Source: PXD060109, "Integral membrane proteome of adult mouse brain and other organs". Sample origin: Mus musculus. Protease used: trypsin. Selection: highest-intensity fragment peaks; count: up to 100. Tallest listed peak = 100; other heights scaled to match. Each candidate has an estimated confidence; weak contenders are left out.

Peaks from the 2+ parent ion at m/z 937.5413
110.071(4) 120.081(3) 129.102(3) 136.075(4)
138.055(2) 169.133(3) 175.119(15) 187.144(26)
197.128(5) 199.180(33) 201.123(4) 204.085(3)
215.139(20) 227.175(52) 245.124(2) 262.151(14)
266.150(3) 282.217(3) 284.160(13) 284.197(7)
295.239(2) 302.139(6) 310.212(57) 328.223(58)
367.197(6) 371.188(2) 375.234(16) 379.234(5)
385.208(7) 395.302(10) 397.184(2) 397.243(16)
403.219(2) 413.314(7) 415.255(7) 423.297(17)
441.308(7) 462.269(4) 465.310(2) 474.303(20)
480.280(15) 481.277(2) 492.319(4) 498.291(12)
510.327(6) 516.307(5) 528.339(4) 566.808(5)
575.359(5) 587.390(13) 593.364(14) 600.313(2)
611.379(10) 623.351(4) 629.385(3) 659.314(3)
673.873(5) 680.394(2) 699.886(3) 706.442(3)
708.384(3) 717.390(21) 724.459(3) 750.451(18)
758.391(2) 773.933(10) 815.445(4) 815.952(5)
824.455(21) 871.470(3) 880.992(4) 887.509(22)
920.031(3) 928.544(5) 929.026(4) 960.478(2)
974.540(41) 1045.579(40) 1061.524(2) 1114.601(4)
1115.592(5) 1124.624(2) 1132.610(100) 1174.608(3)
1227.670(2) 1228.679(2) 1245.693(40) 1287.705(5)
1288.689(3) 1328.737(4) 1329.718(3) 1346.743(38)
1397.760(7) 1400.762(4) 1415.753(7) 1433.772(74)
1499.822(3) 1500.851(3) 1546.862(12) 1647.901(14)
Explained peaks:
y1: 175.119
y2: 262.151
y3: 375.234
y4: 474.303
y5: 587.390
y6: 750.451
y7: 887.509
y8: 974.540
y9: 1045.579
y10: 1132.610
y10²⁺: 566.808
y11: 1245.693
y11²⁺: 623.351
y12: 1346.743
y12²⁺: 673.873
y13: 1433.772
y13²⁺: 717.390
y14: 1546.862
y14²⁺: 773.933
y15: 1647.901
y15²⁺: 824.455
y16²⁺: 880.992
b2: 227.175
b3: 328.223
b4: 441.308
b5: 528.339
b6: 629.385
b11: 1124.624
y2-NH3: 245.124
y10-H2O: 1114.601
y10-NH3: 1115.592
y12-H2O: 1328.737
y12-NH3: 1329.718
y13-H2O: 1415.753
y13-H2O²⁺: 708.384
y15-H2O²⁺: 815.445
b3-H2O: 310.212
b4-H2O: 423.297
b5-H2O: 510.327
b6-H2O: 611.379
b7-H2O: 724.459
a2: 199.180
a4: 413.314
parent-NH3²⁺: 929.026
int. LT-CO: 187.144
int. LT-H2O: 197.128
int. IS: 201.123
int. LT: 215.139
int. TIST: 403.219
int. LTIS: 415.255
Imm-H: 110.071
Imm-Y: 136.075
y15-H2O²⁺ M+1: 815.952
Top candidate: ILTISTLSASHYIVISR
Conf.: near certain
Close rivals: -
Mods: none | Share of listed intensity explained: 81% | Bonds covered: 16 of 16 | Order not shown by the fragments: none